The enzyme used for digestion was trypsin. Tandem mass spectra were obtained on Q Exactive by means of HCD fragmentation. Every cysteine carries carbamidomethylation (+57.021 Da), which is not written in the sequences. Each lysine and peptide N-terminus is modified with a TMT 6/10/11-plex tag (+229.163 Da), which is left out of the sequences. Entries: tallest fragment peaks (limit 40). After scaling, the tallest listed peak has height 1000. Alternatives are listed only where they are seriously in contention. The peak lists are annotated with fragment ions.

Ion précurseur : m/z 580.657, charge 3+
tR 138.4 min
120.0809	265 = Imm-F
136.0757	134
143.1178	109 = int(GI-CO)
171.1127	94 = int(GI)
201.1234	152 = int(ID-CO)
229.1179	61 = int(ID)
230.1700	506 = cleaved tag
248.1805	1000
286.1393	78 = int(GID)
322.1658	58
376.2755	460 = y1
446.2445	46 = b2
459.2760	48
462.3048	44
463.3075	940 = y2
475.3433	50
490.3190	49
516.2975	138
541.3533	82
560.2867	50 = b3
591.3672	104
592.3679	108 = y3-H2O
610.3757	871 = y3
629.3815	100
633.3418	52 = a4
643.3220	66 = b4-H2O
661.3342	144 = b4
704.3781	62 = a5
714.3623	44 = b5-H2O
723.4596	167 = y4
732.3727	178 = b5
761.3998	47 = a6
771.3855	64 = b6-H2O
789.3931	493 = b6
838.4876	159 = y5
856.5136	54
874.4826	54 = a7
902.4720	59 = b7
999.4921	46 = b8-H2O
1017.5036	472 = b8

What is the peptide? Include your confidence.
ESNTAGIDIFSK, 99%

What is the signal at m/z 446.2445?
Assignment for m/z 446.2445: b2, i.e. the first 2 residues (ES), charge 1+.

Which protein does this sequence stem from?
Chloride intracellular channel protein 5 (CLIC5, Q9NZA1), residues 269 to 280.